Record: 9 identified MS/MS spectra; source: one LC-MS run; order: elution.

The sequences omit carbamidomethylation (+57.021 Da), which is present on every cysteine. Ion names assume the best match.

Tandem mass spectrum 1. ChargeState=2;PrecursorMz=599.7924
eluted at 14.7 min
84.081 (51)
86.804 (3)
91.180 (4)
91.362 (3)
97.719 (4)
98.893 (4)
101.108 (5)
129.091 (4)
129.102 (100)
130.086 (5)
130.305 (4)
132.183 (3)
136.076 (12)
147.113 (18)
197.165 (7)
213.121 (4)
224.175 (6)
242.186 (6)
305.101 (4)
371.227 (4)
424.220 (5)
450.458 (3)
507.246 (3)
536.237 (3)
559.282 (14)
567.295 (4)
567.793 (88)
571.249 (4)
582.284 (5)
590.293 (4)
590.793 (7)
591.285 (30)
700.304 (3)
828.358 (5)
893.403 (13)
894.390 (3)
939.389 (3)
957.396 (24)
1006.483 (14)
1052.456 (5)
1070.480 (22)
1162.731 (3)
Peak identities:
147.11  y1+ +K
424.22  y4+ +GGY
571.25  y5+ +M(ox)
700.30  y6+ +E
828.36  y7+ +Q
957.40  y8+ +E
1070.48  y9+ +L
242.19  b2+ +KL
371.23  b3+ +E
1052.46  b9+
129.10  y1-H2O+
130.09  y1-NH3+
893.40  y8-CH4SO+
939.39  y8-H2O+
1006.48  y9-CH4SO+
224.18  b2-H2O+
101.11  a1+
567.79  precursor-CH4SO++
590.79  precursor-H2O++
591.29  precursor-NH3++
84.08  immonium K-NH3
136.08  immonium Y
Assignment: KLEQEM(ox)GGYK (confidence 99%)
Modifications: oxidation on M6
Theoretical neutral mass: 1197.5700 Da
Cleavages seen: 7 of 9
Precursor neutral mass: 1197.570 Da

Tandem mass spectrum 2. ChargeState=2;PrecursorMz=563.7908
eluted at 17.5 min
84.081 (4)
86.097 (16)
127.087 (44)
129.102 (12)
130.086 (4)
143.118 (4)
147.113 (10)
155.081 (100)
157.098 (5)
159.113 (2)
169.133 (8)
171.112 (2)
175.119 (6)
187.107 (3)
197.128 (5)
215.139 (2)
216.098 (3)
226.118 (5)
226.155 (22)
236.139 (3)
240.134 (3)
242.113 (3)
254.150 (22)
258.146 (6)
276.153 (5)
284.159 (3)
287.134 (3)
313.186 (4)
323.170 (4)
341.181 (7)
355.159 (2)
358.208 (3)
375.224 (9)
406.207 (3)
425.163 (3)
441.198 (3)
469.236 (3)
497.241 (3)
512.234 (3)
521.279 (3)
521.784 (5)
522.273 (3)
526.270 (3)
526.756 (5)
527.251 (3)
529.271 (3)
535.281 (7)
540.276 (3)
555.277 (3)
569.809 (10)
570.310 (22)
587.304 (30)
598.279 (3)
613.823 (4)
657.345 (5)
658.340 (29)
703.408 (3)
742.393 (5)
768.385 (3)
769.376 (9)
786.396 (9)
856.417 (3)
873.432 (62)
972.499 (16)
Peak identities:
147.11  y1+ +K
276.15  y2+ +E
375.22  y3+ +V
587.30  y5+ +PD
658.34  y6+ +A
786.40  y7+ +Q
873.43  y8+ +S
972.50  y9+ +V
535.28  y10++ +P
155.08  b2+ +GP
254.15  b3+ +V
341.18  b4+ +S
469.24  b5+ +Q
540.28  b6+ +A
129.10  y1-H2O+
130.09  y1-NH3+
258.15  y2-H2O+
768.39  y7-H2O+
769.38  y7-NH3+
526.27  y10-H2O++
236.14  b3-H2O+
323.17  b4-H2O+
127.09  a2+
226.16  a3+
313.19  a4+
555.28  precursor-NH3++
159.11  internal VS-CO
169.13  internal PV-CO
187.11  internal VS
197.13  internal PV
216.10  internal SQ
284.16  internal PVS
287.13  internal SQA
441.20  internal PDVE
84.08  immonium K-NH3
Assignment: GPVSQAPDVEK (confidence 99%)
Modifications: none
Theoretical neutral mass: 1125.5666 Da
Cleavages seen: 9 of 10
Precursor neutral mass: 1125.567 Da

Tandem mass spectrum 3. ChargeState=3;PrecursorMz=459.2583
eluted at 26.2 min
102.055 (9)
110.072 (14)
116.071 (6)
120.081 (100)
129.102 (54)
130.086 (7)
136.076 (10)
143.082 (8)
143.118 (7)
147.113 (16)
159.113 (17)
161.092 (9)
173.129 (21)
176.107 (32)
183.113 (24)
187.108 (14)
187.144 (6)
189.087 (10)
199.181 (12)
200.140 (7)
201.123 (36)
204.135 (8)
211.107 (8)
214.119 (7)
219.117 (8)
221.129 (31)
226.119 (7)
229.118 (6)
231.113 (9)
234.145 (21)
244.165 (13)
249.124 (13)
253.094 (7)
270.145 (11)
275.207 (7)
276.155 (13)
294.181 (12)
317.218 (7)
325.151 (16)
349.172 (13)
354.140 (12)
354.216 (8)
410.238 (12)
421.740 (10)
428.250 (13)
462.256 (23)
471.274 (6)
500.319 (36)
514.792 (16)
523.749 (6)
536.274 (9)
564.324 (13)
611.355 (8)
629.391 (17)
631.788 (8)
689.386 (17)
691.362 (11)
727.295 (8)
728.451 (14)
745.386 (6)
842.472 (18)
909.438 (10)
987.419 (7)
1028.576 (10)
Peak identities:
147.11  y1+ +K
275.21  y2+ +K
500.32  y4+ +PQ
842.47  y7+ +NVE
421.74  y7++
471.27  y8++ +V
1028.58  y9+ +S
514.79  y9++
564.32  y10++ +V
410.24  y11+++ +T
249.12  b2+ +FT
129.10  y1-H2O+
130.09  y1-NH3+
611.36  y5-H2O+
231.11  b2-H2O+
221.13  a2+
354.22  internal PQK
102.06  immonium E
120.08  immonium F
Assignment: FTVSVNVEPQKK (confidence 99%)
Modifications: none
Theoretical neutral mass: 1374.7507 Da
Cleavages seen: 8 of 11
Precursor neutral mass: 1374.753 Da

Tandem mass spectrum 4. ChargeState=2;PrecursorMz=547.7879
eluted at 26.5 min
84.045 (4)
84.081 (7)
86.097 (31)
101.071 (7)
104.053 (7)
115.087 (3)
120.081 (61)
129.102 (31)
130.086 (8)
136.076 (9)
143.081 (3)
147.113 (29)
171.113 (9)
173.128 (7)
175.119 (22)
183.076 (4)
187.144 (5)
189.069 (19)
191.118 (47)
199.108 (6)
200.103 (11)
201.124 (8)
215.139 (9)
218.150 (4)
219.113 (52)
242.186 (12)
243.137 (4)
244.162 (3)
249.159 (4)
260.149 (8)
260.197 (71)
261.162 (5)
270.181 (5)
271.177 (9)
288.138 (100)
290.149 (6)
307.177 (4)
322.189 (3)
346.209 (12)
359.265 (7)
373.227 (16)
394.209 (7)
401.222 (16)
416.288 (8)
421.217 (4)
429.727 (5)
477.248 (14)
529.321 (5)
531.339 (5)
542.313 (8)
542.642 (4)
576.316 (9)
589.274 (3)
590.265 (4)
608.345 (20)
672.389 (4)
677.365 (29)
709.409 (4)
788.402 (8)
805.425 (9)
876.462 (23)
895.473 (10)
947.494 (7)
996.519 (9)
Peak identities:
147.11  y1+ +K
218.15  y2+ +A
346.21  y4+ +GA
477.25  y5+ +M
576.32  y6+ +V
677.37  y7+ +T
805.43  y8+ +Q
876.46  y9+ +A
947.49  y10+ +A
219.11  b2+ +FA
290.15  b3+ +A
129.10  y1-H2O+
130.09  y1-NH3+
201.12  y2-NH3+
271.18  y3-H2O+
788.40  y8-NH3+
394.21  y8-H2O++
429.73  y9-H2O++
191.12  a2+
200.10  internal GAA
288.14  internal VMG
84.05  immonium Q-NH3
84.08  immonium K-NH3
101.07  immonium Q
104.05  immonium M
120.08  immonium F
Assignment: FAAQTVMGAAK (confidence 99%)
Modifications: none
Theoretical neutral mass: 1093.5590 Da
Cleavages seen: 9 of 10
Precursor neutral mass: 1093.561 Da

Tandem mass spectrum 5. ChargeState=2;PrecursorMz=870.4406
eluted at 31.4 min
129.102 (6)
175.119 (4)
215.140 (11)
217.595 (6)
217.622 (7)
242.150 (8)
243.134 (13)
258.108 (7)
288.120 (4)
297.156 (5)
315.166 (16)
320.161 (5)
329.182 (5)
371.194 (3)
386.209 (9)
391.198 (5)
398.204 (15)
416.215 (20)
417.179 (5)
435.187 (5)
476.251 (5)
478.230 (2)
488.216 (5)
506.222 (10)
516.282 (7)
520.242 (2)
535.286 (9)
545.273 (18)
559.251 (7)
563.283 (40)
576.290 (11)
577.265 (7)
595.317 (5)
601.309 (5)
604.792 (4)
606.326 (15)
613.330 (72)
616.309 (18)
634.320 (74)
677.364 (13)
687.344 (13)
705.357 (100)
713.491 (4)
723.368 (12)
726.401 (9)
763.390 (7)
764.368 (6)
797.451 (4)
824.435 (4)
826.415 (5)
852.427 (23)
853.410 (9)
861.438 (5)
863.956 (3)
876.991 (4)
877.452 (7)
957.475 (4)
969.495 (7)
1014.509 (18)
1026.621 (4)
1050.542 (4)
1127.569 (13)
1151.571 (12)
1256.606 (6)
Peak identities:
516.28  y5+
726.40  y7+ +LP
797.45  y8+ +A
969.50  y10+ +GD
1256.61  y13+ +EGT
243.13  b2+ +EI
613.33  b5+ +IQE
1127.57  b11+
129.10  y1-H2O+
476.25  y10-H2O++
595.32  b5-H2O+
215.14  a2+
861.44  precursor-H2O++
288.12  internal EGT
371.19  internal IQE
Assignment: EIIQEGTGDALPPQGSK (confidence 99%)
Modifications: none
Theoretical neutral mass: 1738.8737 Da
Cleavages seen: 8 of 16
Precursor neutral mass: 1738.867 Da

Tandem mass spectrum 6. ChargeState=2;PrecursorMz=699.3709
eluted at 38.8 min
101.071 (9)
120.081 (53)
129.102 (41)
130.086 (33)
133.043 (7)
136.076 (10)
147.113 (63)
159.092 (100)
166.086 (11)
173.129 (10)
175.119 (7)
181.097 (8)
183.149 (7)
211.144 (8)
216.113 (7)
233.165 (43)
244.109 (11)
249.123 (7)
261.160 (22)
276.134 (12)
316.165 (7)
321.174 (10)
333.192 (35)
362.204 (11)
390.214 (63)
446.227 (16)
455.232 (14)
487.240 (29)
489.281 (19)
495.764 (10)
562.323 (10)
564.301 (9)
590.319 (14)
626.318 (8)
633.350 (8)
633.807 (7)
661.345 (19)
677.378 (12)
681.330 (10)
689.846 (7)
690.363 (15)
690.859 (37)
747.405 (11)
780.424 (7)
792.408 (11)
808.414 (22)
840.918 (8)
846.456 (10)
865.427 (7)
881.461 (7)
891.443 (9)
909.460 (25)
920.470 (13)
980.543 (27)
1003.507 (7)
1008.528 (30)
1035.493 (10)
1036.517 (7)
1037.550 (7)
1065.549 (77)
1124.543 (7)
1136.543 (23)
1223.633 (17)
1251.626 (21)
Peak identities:
147.11  y1+ +K
333.19  y2+ +W
390.21  y3+ +G
489.28  y4+ +V
661.35  b6+
808.41  b7+ +F
909.46  b8+ +T
455.23  b8++
1008.53  b9+ +V
1065.55  b10+ +G
1251.63  b11+ +W
626.32  b11++
129.10  y1-H2O+
130.09  y1-NH3+
316.17  y2-NH3+
891.44  b8-H2O+
446.23  b8-H2O++
495.76  b9-H2O++
633.35  a6+
881.46  a8+
1037.55  a10+
1223.63  a11+
690.36  precursor-H2O++
690.86  precursor-NH3++
216.11  internal GW-CO
244.11  internal GW
249.12  internal FT
120.08  immonium F
159.09  immonium W
Assignment: RFNTAAFTVGWK (confidence 99%)
Modifications: none
Theoretical neutral mass: 1396.7252 Da
Cleavages seen: 6 of 11
Precursor neutral mass: 1396.727 Da

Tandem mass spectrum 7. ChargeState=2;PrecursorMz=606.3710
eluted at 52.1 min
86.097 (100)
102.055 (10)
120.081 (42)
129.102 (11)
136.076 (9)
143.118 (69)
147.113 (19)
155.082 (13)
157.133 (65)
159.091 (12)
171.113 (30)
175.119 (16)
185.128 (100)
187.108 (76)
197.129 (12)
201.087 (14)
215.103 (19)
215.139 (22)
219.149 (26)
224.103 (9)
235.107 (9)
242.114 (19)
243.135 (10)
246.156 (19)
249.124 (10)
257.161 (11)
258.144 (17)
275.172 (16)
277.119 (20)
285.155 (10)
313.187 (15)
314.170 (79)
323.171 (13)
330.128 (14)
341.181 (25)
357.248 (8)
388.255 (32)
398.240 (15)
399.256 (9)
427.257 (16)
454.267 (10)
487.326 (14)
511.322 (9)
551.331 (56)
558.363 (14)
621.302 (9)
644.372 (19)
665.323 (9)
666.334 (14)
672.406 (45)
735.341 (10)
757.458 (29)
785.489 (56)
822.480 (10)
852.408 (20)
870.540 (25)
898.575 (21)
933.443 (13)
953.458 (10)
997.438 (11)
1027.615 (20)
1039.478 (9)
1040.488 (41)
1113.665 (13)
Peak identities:
147.11  y1+ +K
275.17  y2+ +Q
388.26  y3+ +I
487.33  y4+ +V
558.36  y5+ +A
672.41  y6+ +N
785.49  y7+ +I
898.58  y8+ +I
1027.62  y9+ +E
185.13  b2+ +LA
314.17  b3+ +E
427.26  b4+ +I
129.10  y1-H2O+
257.16  y2-H2O+
258.14  y2-NH3+
157.13  a2+
143.12  internal AV-CO
171.11  internal AV
201.09  internal AE
215.14  internal EI-CO
243.14  internal EI
285.16  internal NAV
398.24  internal INAV
86.10  immonium L/I
102.06  immonium E
Assignment: LAEIINAVIQK (confidence 99%)
Modifications: none
Theoretical neutral mass: 1210.7285 Da
Cleavages seen: 9 of 10
Precursor neutral mass: 1210.727 Da

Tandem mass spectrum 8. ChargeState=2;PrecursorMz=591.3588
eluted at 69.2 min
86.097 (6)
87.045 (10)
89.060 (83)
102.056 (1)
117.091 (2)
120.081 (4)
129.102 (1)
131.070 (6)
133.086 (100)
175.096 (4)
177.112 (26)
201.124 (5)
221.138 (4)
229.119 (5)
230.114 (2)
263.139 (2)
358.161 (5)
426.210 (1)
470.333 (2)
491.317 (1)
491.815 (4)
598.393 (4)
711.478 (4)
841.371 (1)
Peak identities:
470.33  y4+
598.39  y6+ +GA
711.48  y7+ +I
229.12  b2+ +DL
358.16  b3+ +E
129.10  y1-H2O+
201.12  a2+
86.10  immonium L/I
102.06  immonium E
Assignment: DLEIIGAPIIK (confidence 90%)
Modifications: none
Theoretical neutral mass: 1180.7067 Da
Cleavages seen: 5 of 10
Precursor neutral mass: 1180.703 Da

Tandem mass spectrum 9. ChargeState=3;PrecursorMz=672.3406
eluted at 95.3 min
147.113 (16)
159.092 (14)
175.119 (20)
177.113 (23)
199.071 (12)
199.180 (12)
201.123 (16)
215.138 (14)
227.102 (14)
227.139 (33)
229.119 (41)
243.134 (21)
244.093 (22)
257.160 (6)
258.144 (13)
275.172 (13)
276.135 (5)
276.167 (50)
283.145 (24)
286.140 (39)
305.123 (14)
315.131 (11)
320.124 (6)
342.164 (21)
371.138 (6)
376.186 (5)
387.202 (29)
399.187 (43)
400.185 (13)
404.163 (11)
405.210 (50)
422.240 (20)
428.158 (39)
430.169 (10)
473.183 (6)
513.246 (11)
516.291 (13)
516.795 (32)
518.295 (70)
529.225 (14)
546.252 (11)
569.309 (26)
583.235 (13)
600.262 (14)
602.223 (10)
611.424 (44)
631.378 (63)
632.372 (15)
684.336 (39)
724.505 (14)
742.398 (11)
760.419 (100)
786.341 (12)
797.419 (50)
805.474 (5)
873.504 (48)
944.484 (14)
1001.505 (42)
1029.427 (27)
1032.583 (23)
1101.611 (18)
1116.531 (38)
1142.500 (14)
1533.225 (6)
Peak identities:
175.12  y1+ +R
276.17  y2+ +T
405.21  y3+ +E
518.30  y4+ +I
631.38  y5+ +L
760.42  y6+ +E
873.50  y7+ +L
1101.61  y9+ +DL
286.14  b3+ +DGL
400.19  b4+ +N
529.23  b5+ +E
600.26  b6+ +A
786.34  b7+ +W
1029.43  b9+ +QD
1142.50  b10+ +L
387.20  y3-H2O+
583.24  b6-NH3+
258.14  a3+
201.12  internal DL-CO
215.14  internal LE-CO
229.12  internal DL
243.13  internal LE
244.09  internal NE
315.13  internal NEA
430.17  internal WQD
159.09  immonium W
Assignment: DGLNEAWQDLLELIETR (confidence 99%)
Modifications: none
Theoretical neutral mass: 2014.0007 Da
Cleavages seen: 14 of 16
Precursor neutral mass: 2014.000 Da

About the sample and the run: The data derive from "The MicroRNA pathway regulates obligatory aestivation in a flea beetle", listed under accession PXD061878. Organism of origin: Psylliodes chrysocephalus. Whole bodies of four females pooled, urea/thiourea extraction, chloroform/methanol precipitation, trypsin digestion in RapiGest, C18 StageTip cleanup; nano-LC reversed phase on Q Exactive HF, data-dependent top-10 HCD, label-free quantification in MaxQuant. Conditions of this sample: material: whole body, adult females (pool of 4). The enzyme used for digestion was trypsin. Acquired with HCD fragmentation.